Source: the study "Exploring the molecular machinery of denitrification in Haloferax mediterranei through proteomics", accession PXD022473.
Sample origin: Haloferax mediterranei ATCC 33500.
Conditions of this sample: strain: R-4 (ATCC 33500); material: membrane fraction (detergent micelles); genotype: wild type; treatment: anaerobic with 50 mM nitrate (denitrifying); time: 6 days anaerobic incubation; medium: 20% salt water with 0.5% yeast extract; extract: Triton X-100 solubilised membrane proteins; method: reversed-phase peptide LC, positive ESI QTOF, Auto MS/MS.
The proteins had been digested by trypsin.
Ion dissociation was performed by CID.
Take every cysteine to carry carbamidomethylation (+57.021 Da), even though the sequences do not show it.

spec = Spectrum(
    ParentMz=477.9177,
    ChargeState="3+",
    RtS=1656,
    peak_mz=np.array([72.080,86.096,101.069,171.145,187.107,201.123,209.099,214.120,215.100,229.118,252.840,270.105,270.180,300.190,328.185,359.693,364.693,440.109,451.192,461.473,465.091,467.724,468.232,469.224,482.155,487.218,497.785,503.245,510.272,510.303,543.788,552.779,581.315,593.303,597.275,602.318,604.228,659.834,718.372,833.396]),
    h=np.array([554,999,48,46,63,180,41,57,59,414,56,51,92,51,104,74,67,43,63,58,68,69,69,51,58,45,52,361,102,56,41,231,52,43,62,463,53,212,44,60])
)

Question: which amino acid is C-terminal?
Arginine, i.e. R.

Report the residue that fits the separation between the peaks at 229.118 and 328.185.
The difference is 99.067, which corresponds to valine (V), residue mass 99.068.

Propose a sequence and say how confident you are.
1. IDVVATDHAPHTR: 99%

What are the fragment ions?
y_4 510.272, y_5 581.315, y_6 718.372, y_6²⁺ 359.693, y_7 833.396, y_8²⁺ 467.724, y_9²⁺ 503.245, y_10²⁺ 552.779, y_11²⁺ 602.318, y_12²⁺ 659.834, b_2 229.118, b_3 328.185, y_11-H2O²⁺ 593.303, a_2 201.123, a_3 300.190, internal DV-CO 187.107, internal DV 215.100, internal VVA 270.180, imm(V) 72.080, imm(L/I) 86.096

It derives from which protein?
Dihydroorotase (pyrC, I3R5S7), residues 292 to 304.

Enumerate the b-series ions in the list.
b2 and b3.

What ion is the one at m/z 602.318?
Identity of m/z 602.318: y_11²⁺ - the last 11 residues (VVATDHAPHTR), charge 2+.